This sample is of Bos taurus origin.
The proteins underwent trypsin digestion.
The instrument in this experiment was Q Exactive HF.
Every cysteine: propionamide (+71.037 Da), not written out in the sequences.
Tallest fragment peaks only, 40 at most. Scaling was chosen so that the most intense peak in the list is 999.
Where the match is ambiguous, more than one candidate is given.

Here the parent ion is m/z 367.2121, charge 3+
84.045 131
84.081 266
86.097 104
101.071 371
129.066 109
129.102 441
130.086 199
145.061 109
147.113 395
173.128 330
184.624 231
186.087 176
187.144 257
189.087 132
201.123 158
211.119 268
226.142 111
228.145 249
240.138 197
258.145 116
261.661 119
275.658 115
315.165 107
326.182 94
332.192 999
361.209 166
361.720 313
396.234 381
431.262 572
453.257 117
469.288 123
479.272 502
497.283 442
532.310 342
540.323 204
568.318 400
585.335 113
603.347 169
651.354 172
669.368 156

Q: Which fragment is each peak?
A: 84.045 is imm(Q-NH3), 84.081 is imm(K-NH3), 101.071 is imm(Q), 129.102 is y1-H2O, 130.086 is y1-NH3, 147.113 is y1, 173.128 is int. TV-CO, 186.087 is int. GQ, 201.123 is int. TV, 211.119 is b2-NH3, 228.145 is b2, 240.138 is b5-H2O²⁺, 258.145 is y2-NH3, 275.658 is b6-H2O²⁺, 315.165 is y3-NH3, 326.182 is b7-H2O²⁺, 332.192 is y3, 361.209 is precursor-H2O³⁺, 396.234 is b4, 431.262 is y4, 469.288 is a5, 479.272 is b5-H2O, 497.283 is b5, 532.310 is y5, 540.323 is a6, 568.318 is b6, 585.335 is y6-H2O, 603.347 is y6, 651.354 is b7-H2O, 669.368 is b7

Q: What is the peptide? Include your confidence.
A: ARPATATVGQK (confident)